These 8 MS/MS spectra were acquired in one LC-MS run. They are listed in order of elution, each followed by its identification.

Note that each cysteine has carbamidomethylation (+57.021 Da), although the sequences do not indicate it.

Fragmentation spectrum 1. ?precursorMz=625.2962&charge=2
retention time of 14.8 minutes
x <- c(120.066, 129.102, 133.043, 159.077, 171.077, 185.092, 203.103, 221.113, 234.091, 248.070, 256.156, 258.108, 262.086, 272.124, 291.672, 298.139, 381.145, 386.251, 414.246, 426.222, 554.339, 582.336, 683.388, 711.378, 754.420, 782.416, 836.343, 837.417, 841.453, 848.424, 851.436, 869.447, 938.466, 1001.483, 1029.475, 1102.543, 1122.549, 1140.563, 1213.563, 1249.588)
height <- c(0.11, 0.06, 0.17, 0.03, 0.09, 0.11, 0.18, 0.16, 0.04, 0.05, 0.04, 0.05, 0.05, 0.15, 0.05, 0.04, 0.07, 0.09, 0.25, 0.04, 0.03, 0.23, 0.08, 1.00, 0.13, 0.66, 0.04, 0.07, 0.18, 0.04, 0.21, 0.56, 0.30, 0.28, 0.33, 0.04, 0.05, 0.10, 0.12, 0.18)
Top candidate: RGSLPAEASCTT
Assignment confidence: 99%
Bond coverage: 7 of 11; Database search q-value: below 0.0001; Protein: Isoform 2 of Synaptopodin (SYNPO, Q8N3V7-2)
Ions assigned: 120.066 [y1]; 221.113 [y2]; 381.145 [y3]; 836.343 [y8]; 414.246 [b4]; 582.336 [b6]; 291.672 [b6++]; 711.378 [b7]; 782.416 [b8]; 869.447 [b9]; 1029.475 [b10]; 203.103 [y2-H2O]; 851.436 [b9-H2O]; 426.222 [b9-H2O++]; 386.251 [a4]; 554.339 [a6]; 683.388 [a7]; 754.420 [a8]; 841.453 [a9]; 1001.483 [a10]; 1249.588 [parent]; 159.077 [int(AS)]; 234.091 [int(CT-CO)]; 248.070 [int(SC)]; 262.086 [int(CT)]; 272.124 [int(AEA)]; 298.139 [int(PAE)]; 133.043 [immonium C(cam)]

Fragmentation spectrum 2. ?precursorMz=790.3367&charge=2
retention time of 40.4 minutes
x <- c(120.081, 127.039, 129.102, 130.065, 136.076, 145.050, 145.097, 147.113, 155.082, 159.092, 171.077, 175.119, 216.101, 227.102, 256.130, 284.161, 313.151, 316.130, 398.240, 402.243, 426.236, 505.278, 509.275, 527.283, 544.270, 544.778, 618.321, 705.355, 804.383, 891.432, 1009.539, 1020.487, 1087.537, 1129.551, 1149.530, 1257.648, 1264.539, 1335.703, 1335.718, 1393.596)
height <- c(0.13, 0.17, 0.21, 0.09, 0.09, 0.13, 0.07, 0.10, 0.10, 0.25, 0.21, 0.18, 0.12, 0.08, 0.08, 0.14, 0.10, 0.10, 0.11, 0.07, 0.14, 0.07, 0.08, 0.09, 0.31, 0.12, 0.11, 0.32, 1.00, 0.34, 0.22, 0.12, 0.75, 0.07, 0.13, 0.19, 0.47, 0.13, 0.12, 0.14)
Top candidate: WEDEEWSTDLNR
Assignment confidence: 99%
Bond coverage: 9 of 11; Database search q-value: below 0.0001; Protein: Dysferlin (DYSF, O75923)
Ions assigned: 175.119 [y1]; 402.243 [y3]; 618.321 [y5]; 705.355 [y6]; 891.432 [y7]; 1020.487 [y8]; 1149.530 [y9]; 1264.539 [y10]; 1393.596 [y11]; 316.130 [b2]; 159.092 [immonium W]

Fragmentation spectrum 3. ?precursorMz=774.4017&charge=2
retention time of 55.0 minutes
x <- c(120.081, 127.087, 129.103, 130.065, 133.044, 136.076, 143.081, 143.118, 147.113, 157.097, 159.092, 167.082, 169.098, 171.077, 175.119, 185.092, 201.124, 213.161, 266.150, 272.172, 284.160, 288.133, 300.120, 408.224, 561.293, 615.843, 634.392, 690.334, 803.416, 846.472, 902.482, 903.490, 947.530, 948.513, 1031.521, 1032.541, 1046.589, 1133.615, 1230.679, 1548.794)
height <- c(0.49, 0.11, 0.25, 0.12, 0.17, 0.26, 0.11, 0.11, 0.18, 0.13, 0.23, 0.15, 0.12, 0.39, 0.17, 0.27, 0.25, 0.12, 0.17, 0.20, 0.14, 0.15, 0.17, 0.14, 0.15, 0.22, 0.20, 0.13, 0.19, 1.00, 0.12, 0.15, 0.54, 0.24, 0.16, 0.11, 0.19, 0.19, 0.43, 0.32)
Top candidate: STEPSVTPDLLNFK
Assignment confidence: 99%
Bond coverage: 8 of 13; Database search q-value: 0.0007; Protein: Myosin phosphatase Rho-interacting protein (MPRIP, Q6WCQ1)
Ions assigned: 147.113 [y1]; 408.224 [y3]; 634.392 [y5]; 846.472 [y7]; 947.530 [y8]; 1046.589 [y9]; 1133.615 [y10]; 1230.679 [y11]; 615.843 [y11++]; 129.103 [y1-H2O]; 171.077 [b2-H2O]; 300.120 [b3-H2O]; 157.097 [int(PS-CO)]; 167.082 [int(PS-H2O)]; 185.092 [int(PS)]; 201.124 [int(VT)]; 266.150 [int(PSV-H2O)]; 284.160 [int(PSV)]; 120.081 [immonium F]
Probably mixed in: EVTWEVLEGEVEK (2+), giving 561.293 [y5]; 690.334 [y6]; 803.416 [y7]; 902.482 [y8]; 1031.521 [y9]

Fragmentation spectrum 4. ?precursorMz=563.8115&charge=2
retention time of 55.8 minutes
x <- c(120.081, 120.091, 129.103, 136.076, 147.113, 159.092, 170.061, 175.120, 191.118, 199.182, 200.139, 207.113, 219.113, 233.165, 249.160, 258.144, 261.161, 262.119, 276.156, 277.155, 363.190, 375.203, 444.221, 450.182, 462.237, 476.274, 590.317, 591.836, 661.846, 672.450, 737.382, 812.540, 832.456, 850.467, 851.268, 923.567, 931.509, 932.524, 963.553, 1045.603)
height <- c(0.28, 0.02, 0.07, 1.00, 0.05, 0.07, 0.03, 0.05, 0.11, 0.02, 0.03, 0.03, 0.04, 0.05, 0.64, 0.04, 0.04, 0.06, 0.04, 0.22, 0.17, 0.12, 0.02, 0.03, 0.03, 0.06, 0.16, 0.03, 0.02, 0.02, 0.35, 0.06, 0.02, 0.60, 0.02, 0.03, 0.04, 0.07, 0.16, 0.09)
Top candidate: YLLFNLSEK
Assignment confidence: 99%
Bond coverage: 8 of 8; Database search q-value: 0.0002; Protein: Tensin-2 (TNS2, Q63HR2)
Ions assigned: 147.113 [y1]; 276.156 [y2]; 363.190 [y3]; 476.274 [y4]; 590.317 [y5]; 737.382 [y6]; 850.467 [y7]; 963.553 [y8]; 277.155 [b2]; 129.103 [y1-H2O]; 258.144 [y2-H2O]; 832.456 [y7-H2O]; 249.160 [a2]; 233.165 [int(LF-CO)]; 261.161 [int(LF)]; 262.119 [int(FN)]; 375.203 [int(LFN)]; 462.237 [int(FNLS)]; 120.081 [immonium F]; 136.076 [immonium Y]

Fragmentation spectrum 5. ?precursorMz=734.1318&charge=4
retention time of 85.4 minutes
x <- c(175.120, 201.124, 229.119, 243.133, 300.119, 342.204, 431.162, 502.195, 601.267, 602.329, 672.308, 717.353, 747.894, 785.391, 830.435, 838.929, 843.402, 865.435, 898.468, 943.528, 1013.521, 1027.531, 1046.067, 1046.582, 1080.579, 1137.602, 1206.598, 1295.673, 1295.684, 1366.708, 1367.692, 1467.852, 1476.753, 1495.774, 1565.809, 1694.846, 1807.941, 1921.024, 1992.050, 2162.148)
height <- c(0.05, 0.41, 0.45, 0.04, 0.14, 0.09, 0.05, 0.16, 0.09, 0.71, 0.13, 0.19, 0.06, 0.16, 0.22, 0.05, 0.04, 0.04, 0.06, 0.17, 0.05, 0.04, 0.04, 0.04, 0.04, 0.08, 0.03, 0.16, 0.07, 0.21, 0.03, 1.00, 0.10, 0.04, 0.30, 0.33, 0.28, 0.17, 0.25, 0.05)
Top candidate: DLLPSDMAVALLEAQAGTGHIIDPATSAR
Assignment confidence: 99%
Bond coverage: 19 of 28; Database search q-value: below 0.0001; Protein: Plectin (PLEC, Q15149)
Ions assigned: 175.120 [y1]; 602.329 [y6]; 717.353 [y7]; 830.435 [y8]; 943.528 [y9]; 1080.579 [y10]; 1137.602 [y11]; 1295.673 [y13]; 1366.708 [y14]; 747.894 [y15++]; 1565.809 [y16]; 1694.846 [y17]; 1807.941 [y18]; 1921.024 [y19]; 1992.050 [y20]; 1046.067 [y21++]; 2162.148 [y22]; 229.119 [b2]; 342.204 [b3]; 843.402 [b8]; 1476.753 [y15-H2O]; 838.929 [y17-H2O++]; 1206.598 [b24-NH3++]; 201.124 [a2]; 243.133 [int(LE)]; 300.119 [int(PSD)]; 431.162 [int(PSDM)]; 502.195 [int(PSDMA)]; 601.267 [int(PSDMAV)]

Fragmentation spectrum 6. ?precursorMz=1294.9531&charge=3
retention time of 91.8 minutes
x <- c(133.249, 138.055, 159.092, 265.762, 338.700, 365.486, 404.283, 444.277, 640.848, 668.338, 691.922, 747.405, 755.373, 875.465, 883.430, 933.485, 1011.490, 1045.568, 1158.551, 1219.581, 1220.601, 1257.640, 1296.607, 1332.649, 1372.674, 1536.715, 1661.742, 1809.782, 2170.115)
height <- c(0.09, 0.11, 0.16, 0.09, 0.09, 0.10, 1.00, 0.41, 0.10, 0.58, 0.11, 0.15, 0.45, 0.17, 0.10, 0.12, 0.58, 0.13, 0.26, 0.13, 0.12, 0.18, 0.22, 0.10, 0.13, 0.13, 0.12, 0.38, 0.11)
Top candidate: DLDKANYLSQALQAGTVWVNCYDVFGAQSPFGGYK
Assignment confidence: 90%
Bond coverage: 10 of 34; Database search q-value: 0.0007; Protein: Aldehyde dehydrogenase, mitochondrial (ALDH2, P05091)
Ions assigned: 668.338 [y6]; 755.373 [y7]; 883.430 [y8]; 1011.490 [y10]; 1158.551 [y11]; 1257.640 [y12]; 1372.674 [y13]; 1809.782 [y16]; 1332.649 [y24++]; 933.485 [b8]; 1219.581 [b11]; 2170.115 [b20-H2O]; 159.092 [immonium W]

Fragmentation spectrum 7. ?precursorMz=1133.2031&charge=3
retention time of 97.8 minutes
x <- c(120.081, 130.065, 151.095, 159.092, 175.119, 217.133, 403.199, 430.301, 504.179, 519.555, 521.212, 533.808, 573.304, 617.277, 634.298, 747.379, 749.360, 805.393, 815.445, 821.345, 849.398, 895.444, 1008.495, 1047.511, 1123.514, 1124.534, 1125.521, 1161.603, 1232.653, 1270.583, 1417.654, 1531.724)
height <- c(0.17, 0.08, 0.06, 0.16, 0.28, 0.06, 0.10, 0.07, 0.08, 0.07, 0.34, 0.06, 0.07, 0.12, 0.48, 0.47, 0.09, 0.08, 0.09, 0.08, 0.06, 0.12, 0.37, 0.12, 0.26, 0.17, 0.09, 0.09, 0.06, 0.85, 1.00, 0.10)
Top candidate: MTPFSAIGLELWSMTSDIFFDNFIICADR
Assignment confidence: 90%
Bond coverage: 10 of 28; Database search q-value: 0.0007; Protein: Calnexin (CANX, P27824)
Ions assigned: 175.119 [y1]; 521.212 [y4]; 634.298 [y5]; 747.379 [y6]; 1008.495 [y8]; 1123.514 [y9]; 1270.583 [y10]; 1417.654 [y11]; 805.393 [b8]; 1047.511 [b10]; 504.179 [y4-NH3]; 617.277 [b6-H2O]; 403.199 [int(PFSA)]; 573.304 [int(PFSAIG)]; 120.081 [immonium F]; 159.092 [immonium W]

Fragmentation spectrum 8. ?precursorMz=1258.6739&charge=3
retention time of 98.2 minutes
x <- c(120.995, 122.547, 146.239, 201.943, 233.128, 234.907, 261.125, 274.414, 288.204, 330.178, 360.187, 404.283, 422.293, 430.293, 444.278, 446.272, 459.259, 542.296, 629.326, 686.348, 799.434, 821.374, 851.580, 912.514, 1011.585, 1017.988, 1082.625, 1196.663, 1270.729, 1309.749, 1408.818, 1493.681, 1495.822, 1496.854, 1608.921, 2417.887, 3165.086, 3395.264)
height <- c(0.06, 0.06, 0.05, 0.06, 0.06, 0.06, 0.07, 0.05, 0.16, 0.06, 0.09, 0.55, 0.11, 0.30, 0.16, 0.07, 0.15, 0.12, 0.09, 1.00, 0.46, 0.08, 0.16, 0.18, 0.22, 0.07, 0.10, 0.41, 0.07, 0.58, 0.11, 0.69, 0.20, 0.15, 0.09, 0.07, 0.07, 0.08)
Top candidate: FSIVMNELSGSDNVPYVVTLLSVINAVILGPEDLR
Assignment confidence: 90%
Bond coverage: 13 of 34; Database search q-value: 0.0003; Protein: Inverted formin-2 (INF2, Q27J81)
Ions assigned: 288.204 [y2]; 629.326 [y5]; 686.348 [y6]; 799.434 [y7]; 912.514 [y8]; 1011.585 [y9]; 1082.625 [y10]; 1196.663 [y11]; 1309.749 [y12]; 1408.818 [y13]; 1608.921 [y15]; 821.374 [b7]; 1493.681 [b14]; 330.178 [b3-H2O]; 233.128 [int(PY-CO)]; 261.125 [int(PY)]; 459.259 [int(VPYV)]

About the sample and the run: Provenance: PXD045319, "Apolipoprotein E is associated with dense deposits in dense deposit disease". The biological source of the sample is Homo sapiens. FFPE kidney sections; glomeruli laser-microdissected, heat-extracted in Tris/zwittergent, reduced (TCEP), alkylated, trypsin/LysC digested; nanoLC C18 80-min gradient, DDA on Orbitrap Exploris 480 or Q Exactive HF. Experimental condition: material: laser-microdissected glomeruli (FFPE kidney biopsy). The proteins were cleaved with trypsin.